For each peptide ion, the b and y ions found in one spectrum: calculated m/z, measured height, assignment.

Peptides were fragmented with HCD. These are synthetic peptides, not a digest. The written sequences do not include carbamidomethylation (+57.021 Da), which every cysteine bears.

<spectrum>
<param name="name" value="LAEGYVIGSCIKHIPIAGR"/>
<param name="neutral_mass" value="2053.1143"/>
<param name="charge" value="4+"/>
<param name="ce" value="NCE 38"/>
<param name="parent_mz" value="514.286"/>
<mass_to_charge>513.3143 654.8639 763.4573 711.4059 185.1284 257.1608 303.1775 626.3984 416.2616 891.5523 760.9401 175.1190 582.8372 534.2559 232.1404 446.2798 633.3243 1004.6364 1308.7205 371.1925 870.9825 314.1711 382.2323 502.8218 842.4718 474.6064</mass_to_charge>
<ab>100 35 32 26 23 19 19 18 12 12 10 9 5 4 3 3 3 3 3 3 3 2 2 2 1 1</ab>
<assignment>"y5" "y12++" "y7" "y13++" "b2" "y5++" "y3" "y6" "y4" "y8" "y14++" "y1" "y10++" "b5" "y2" "y8++" "b6" "y9" "y12" "b4" "y16++" "b3" "y7++" "y9++" "y15++" "y13+++"</assignment>
</spectrum>

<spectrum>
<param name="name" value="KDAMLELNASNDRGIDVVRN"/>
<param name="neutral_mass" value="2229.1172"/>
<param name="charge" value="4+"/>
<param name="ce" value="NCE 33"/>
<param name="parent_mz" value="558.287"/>
<mass_to_charge>715.3608 658.3393 622.8207 688.3334 559.2908 579.3047 133.0608 446.2068 487.2987 771.9028 464.7698 801.4175 602.3256 244.1292 522.2833 388.2303 315.1663 915.4604 758.3646 493.7524 836.4241 358.2085 289.1619 344.6703 458.2339 639.3267 244.1530</mass_to_charge>
<ab>100 94 92 59 48 41 34 26 25 19 18 15 13 12 11 10 6 6 5 5 4 4 4 3 2 2 1</ab>
<assignment>"y13++" "y12++" "y11++" "b6" "b5" "y10++" "y1" "b4" "y4" "y14++" "y8++" "b7" "y5" "b2" "y9++" "y3" "b3" "b8" "b14++" "b9++" "y15++" "y6++" "y2" "b6++" "b8++" "y17+++" "y4++"</assignment>
</spectrum>

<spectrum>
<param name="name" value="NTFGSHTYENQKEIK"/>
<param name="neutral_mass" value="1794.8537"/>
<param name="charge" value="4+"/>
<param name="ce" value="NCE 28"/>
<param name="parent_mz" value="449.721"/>
<mass_to_charge>478.5722 527.5950 260.1969 717.3546 147.1128 576.7984 430.5543 216.0979 526.2745 517.3344 459.5650 380.2216 389.2395 688.8439 759.4359 561.2775 888.4785 1051.5419 790.8888 384.8680 550.5900 1152.5895 507.2198 444.7429 259.1708</mass_to_charge>
<ab>100 41 31 22 20 20 14 12 10 9 8 7 5 4 4 4 3 3 3 1 1 1 1 1 1</ab>
<assignment>"y12+++" "y13+++" "y2" "y12++" "y1" "y9++" "y10+++" "b2" "y8++" "y4" "y11+++" "y6++" "y3" "y11++" "y6" "y14+++" "y7" "y8" "y13++" "y9+++" "b14+++" "y9" "b5" "y7++" "y4++"</assignment>
</spectrum>

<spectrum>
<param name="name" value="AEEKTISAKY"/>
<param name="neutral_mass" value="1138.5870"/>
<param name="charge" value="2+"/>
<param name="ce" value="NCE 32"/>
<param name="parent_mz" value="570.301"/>
<mass_to_charge>201.0870 310.1761 830.4254 682.3770 939.5146 182.0812 468.2453 810.4720 559.2722 470.2609 759.3883 330.1296 672.3563 581.3293 458.2245 381.2133 479.7638 534.7822 958.5204 405.7396</mass_to_charge>
<ab>100 66 54 50 48 42 41 38 30 29 29 21 19 18 17 15 14 14 8 5</ab>
<assignment>"b2" "y2" "b8" "y6" "y8" "y1" "y4" "y7" "b5" "y8++" "b7" "b3" "b6" "y5" "b4" "y3" "b9++" "y9++" "b9" "y7++"</assignment>
</spectrum>

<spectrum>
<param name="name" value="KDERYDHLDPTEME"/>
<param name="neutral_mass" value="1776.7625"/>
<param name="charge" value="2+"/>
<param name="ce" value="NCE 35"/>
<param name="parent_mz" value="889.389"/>
<mass_to_charge>586.7702 1172.5331 807.3632 606.2440 148.0604 279.1009 472.7147 750.3417 529.2567 529.2729 1057.5061 944.4221 685.8204 244.1292</mass_to_charge>
<ab>100 90 50 40 36 31 29 29 27 27 26 24 14 11</ab>
<assignment>"b9++" "b9" "b6" "y5" "y1" "y2" "b7++" "b12++" "b8++" "b4" "b8" "b7" "b11++" "b2"</assignment>
</spectrum>

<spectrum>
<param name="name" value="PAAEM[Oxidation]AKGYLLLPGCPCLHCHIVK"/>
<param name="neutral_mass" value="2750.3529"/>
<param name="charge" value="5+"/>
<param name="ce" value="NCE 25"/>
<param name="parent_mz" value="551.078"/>
<mass_to_charge>739.3467 493.2336 581.3022 524.7603 582.2943 690.8203 587.2494 662.3096 468.2182 637.8443 715.3444 1048.5099 1048.5132 147.1128 656.3549 169.0972 246.1812 530.9282 1163.5812 795.8887 240.1343 516.2123 369.1768 793.4138 935.4291 1161.5973 359.2653</mass_to_charge>
<ab>100 70 54 40 21 10 6 6 6 6 5 5 5 4 4 4 3 3 3 3 2 2 2 2 2 1 1</ab>
<assignment>"y12++" "y12+++" "b11++" "b10++" "y9++" "y11++" "b6" "y10++" "b9++" "b12++" "b7" "b19++" "b10" "y1" "y5" "b2" "y2" "y13+++" "y9" "y13++" "b3" "b5" "b4" "y6" "b9" "b11" "y3"</assignment>
</spectrum>

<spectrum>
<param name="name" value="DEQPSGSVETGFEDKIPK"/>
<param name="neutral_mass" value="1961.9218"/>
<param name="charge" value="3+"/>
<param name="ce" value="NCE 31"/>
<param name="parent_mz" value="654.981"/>
<mass_to_charge>795.9041 244.1656 245.0768 373.1354 1163.5942 747.3777 1034.5516 703.8618 933.5040 147.1128 357.2496 517.7795 631.8350 600.3715 582.3008 675.3510 485.3446 1262.6627 729.4141</mass_to_charge>
<ab>100 95 57 17 16 16 15 14 14 8 7 7 4 4 4 3 3 3 3</ab>
<assignment>"y15++" "y2" "b2" "b3" "y10" "y14++" "y9" "y13++" "y8" "y1" "y3" "y9++" "y11++" "y5" "y10++" "y12++" "y4" "y11" "y6"</assignment>
</spectrum>

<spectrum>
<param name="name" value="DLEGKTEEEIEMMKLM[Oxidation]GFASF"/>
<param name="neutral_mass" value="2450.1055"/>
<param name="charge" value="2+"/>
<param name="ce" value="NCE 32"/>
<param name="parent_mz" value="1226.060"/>
<mass_to_charge>229.1183 1031.4528 644.3250 1047.4833 1047.5002 916.4597 358.1609 1178.5406 773.3676 1144.5369 902.4102 543.2773 888.9233 415.1823 1307.5833 1273.5795 788.3647 675.2807 253.1183 166.0863</mass_to_charge>
<ab>100 85 75 73 73 65 62 49 48 47 43 38 33 30 29 27 24 23 21 20</ab>
<assignment>"b2" "b9" "b6" "y18++" "y9" "y8" "b3" "y10" "b7" "b10" "b8" "b5" "b15++" "b4" "y11" "b11" "y7" "y6" "y2" "y1"</assignment>
</spectrum>

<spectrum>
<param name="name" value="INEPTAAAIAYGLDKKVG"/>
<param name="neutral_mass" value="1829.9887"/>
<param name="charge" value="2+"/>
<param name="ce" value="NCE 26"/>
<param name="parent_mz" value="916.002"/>
<mass_to_charge>737.9169 1474.8264 228.1343 357.1768 950.5306 878.4856 802.4381 1205.6888 1134.6517 1063.6146 431.2976 859.4596 879.4935 716.4301 768.3887 828.9514 1276.7260 303.2027 697.3515 881.4727 626.3144 1377.7737 546.3246 1115.5731 1603.8690 952.5098 1172.5946 1400.7056 555.2773 659.4086</mass_to_charge>
<ab>100 44 37 35 30 29 28 25 25 21 20 18 17 16 16 12 11 11 9 8 7 6 6 6 5 5 3 3 3 3</ab>
<assignment>"y15++" "y15" "b2" "b3" "y9" "b17++" "y16++" "y12" "y11" "y10" "y4" "y17++" "y8" "y7" "b8" "b16++" "y13" "y3" "b7" "b9" "b6" "y14" "y5" "b11" "y16" "b10" "b12" "b14" "b5" "y6"</assignment>
</spectrum>